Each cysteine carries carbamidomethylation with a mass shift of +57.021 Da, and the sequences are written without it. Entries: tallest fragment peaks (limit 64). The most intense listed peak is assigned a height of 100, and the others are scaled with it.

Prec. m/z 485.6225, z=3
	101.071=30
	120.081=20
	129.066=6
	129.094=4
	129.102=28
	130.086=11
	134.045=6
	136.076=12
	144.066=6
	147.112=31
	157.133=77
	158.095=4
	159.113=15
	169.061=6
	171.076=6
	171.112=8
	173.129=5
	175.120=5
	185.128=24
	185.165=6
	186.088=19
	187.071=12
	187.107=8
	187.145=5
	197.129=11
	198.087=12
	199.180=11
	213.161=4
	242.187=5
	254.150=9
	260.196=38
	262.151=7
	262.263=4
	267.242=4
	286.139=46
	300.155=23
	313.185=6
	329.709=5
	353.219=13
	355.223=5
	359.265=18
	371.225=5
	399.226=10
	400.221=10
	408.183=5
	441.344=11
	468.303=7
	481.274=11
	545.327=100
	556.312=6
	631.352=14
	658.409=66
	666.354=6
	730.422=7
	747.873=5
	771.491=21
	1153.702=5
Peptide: ALQSVGQIIGEVLK 0.99
PTMs: none
Monoisotopic mass: 1453.8504 Da
Bonds covered: 10 of 13
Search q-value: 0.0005
Source protein: Proteasome regulatory particle base subunit (DASC09_044850, A0AAV5QS84)
Residues: 77-90
Measured neutral mass: 1453.846 Da
Residues whose order the peaks leave open: A1-L2, V5-G6, G10-E11
Peak identities:
* 545.327 = y5
* 157.133 = a2
* 658.409 = y6
* 286.139 = GEV internal
* 260.196 = y2
* 147.112 = y1
* 101.071 = immonium Q
* 129.102 = y1-H2O
* 185.128 = b2
* 300.155 = IGE internal
* 771.491 = y7
* 186.088 = GQ internal
* 359.265 = y3
* 159.113 = SV-CO internal
* 187.071 = GE internal
* 130.086 = y1-NH3
* 481.274 = b5-H2O
* 400.221 = b4
* 399.226 = IGEV internal
* 187.107 = SV internal
* 171.112 = IG internal
* 313.185 = b3
* 169.061 = GE-H2O internal
* 666.354 = b7-H2O
* 185.165 = VL-CO internal
* 556.312 = b6
* 329.709 = y6++
* 242.187 = y2-H2O
* 213.161 = VL internal

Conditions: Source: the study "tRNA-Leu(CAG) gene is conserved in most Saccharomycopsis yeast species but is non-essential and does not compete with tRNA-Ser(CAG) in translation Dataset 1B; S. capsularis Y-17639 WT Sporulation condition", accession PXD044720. The sample comes from Saccharomycopsis capsularis. Conditions of this sample: strain: Y-17639; genotype: wild type; material: cells; medium: YM agar; time: 24 days; condition: sporulation. Peptides were produced with trypsin as the protease. Run on Q Exactive. Multiply charged fragments may be listed at their singly charged m/z, since the data were charge-deconvoluted.